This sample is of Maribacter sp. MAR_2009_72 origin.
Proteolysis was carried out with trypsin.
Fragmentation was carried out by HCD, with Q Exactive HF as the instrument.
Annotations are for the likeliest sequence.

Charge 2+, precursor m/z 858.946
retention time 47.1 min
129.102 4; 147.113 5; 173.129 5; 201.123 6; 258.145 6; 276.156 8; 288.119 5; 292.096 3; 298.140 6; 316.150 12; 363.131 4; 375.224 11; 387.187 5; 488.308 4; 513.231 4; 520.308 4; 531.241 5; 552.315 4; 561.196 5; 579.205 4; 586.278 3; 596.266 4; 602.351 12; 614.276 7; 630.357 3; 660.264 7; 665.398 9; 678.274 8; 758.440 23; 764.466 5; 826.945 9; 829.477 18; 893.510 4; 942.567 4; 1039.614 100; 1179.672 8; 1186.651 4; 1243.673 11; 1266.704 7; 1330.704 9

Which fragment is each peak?
147.113 [y1], 276.156 [y2], 375.224 [y3], 488.308 [y4], 602.351 [y5], 758.440 [y7], 829.477 [y8], 942.567 [y9], 1039.614 [y10], 520.308 [y10^2+], 1186.651 [y11], 1243.673 [y12], 1330.704 [y13], 201.123 [b2], 316.150 [b3], 387.187 [b4], 531.241 [b6], 678.274 [b7], 129.102 [y1-H2O], 258.145 [y2-H2O], 1179.672 [y12-CH4SO], 1266.704 [y13-CH4SO], 298.140 [b3-H2O], 513.231 [b6-H2O], 614.276 [b7-CH4SO], 660.264 [b7-H2O], 173.129 [a2], 826.945 [prec-CH4SO^2+], 288.119 [int TDA], 292.096 [int SGM[Oxidation]], 363.131 [int ASGM[Oxidation]], 552.315 [int PLAGVN]

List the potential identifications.
VTDASGM[Oxidation]PLAGVNIVEK, 99%

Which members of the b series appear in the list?
b2, b3, b4, b6 and b7.

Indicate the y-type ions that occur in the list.
y1, y2, y3, y4, y5, y7, y8, y9, y10, y11, y12 and y13.